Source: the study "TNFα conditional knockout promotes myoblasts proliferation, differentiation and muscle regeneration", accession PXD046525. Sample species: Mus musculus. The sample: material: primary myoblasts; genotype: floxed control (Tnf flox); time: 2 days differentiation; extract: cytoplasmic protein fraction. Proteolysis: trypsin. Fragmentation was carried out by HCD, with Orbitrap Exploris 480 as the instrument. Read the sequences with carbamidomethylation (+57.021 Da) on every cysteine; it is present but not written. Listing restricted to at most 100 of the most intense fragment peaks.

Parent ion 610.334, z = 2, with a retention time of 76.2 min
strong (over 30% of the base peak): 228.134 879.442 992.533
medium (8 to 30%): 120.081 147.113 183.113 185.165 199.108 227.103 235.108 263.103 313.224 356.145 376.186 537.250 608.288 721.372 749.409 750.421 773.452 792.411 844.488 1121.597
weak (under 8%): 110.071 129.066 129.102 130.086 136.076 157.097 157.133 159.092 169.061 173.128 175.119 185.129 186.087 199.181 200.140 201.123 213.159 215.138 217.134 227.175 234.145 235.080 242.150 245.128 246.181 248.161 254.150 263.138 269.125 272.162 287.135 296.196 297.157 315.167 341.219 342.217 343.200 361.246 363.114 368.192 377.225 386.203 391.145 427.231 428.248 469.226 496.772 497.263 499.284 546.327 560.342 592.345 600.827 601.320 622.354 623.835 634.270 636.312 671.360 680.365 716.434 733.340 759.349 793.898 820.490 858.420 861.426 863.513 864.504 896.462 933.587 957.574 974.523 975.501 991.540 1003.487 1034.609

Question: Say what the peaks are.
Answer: y_1 = 147.113; y_2 = 246.181; y_3 = 377.225; y_4 = 537.250; y_5 = 608.288; y_6 = 721.372; y_7 = 792.411; y_8 = 879.442; y_9 = 992.533; y_9^2 = 496.772; b_2 = 129.066; b_3 = 228.134; b_4 = 341.219; b_5 = 428.248; b_6 = 499.284; y_1-H2O = 129.102; y_1-NH3 = 130.086; y_8-H2O = 861.426; y_9-H2O = 974.523; y_9-NH3 = 975.501; a_3 = 200.140; a_4 = 313.224; prec-H2O^2 = 601.320; int. GV = 157.097; int. AL-CO = 157.133; int. IS-CO = 173.128; int. IS-H2O = 183.113; int. AL = 185.129; int. VI-CO = 185.165; int. IS = 201.123; int. VI = 213.159; int. ISA-H2O = 254.150; int. ISA = 272.162; int. SALA = 343.200; int. ACM = 363.114; int. CMV = 391.145

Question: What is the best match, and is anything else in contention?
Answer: {"AGVISALACMVK": "secure, 99%"}

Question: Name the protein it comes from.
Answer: Protein unc-45 homolog B (Unc45b, Q8CGY6), residues 628 to 639.

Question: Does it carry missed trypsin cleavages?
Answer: None present.